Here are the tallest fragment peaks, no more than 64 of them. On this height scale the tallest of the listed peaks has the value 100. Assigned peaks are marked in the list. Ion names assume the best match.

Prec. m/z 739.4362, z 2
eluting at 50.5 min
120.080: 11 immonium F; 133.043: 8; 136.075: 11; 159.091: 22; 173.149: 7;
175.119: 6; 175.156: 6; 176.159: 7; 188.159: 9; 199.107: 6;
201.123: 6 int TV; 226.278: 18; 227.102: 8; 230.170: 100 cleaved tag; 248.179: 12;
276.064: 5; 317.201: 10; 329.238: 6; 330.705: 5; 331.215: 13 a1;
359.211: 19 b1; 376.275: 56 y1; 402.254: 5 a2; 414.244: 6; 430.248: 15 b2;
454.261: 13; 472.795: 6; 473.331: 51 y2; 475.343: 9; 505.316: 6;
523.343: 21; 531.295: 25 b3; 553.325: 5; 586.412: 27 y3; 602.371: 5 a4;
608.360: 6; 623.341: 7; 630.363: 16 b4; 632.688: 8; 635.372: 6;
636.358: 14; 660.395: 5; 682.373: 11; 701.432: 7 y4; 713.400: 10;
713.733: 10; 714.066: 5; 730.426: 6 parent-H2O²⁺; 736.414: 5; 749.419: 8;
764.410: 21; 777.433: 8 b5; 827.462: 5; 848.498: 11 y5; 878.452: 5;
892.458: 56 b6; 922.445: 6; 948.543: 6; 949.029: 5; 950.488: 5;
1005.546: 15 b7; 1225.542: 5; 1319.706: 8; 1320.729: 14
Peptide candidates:
1. [+229.1629]-EATVFDLPK[+229.1629], probability 99%
Theoretical neutral mass: 1476.8594 Da
Error: -1.0 ppm
Backbone bonds with an ion: 8 of 8
Protein: Fidgetin-like protein 1 (FIGNL1, Q6PIW4)
Organism: Homo sapiens

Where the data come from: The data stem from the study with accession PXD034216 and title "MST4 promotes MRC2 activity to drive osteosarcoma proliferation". Sample origin: Homo sapiens. Recorded for this sample: strain: SaOS-2; material: osteosarcoma cells; tmt mix: MST4 overexpression and empty vector control, three replicates each. Proteins were digested with trypsin. Which instrument and fragmentation? Orbitrap Fusion and HCD.